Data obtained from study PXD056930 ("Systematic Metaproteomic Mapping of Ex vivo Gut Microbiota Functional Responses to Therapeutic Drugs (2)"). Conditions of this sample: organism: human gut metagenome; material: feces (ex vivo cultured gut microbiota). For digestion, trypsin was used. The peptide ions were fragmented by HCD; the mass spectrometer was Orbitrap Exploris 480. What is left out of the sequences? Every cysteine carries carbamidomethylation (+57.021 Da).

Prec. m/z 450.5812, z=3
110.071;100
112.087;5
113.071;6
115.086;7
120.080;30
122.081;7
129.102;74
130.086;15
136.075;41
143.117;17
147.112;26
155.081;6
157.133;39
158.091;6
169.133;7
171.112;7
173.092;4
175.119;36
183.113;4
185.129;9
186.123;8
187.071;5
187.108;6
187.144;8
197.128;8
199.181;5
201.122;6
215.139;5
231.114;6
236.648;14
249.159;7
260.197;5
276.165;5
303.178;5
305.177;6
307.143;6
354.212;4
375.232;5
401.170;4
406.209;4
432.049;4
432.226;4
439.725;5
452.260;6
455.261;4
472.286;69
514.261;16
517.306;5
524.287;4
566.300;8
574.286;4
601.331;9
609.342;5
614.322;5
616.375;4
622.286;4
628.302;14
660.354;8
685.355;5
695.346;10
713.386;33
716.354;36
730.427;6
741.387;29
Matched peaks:
110.071,imm(H)
472.286,y4
175.119,y1
741.387,b7
514.261,b4
628.302,b6
236.648,y4^2+
158.091,y1-NH3
305.177,y5^2+
276.165,y2
375.232,y3
112.087,imm(R-NH3)
439.725,b8^2+
609.342,y5
455.261,y4-NH3
Call: RIEN(+0.98)GGLHPVTR
Confidence: uncertain, 50%
Alternatives: RLEN(+0.98)GGLHPVTR - uncertain, 50%
I/L variants: identical fragment masses.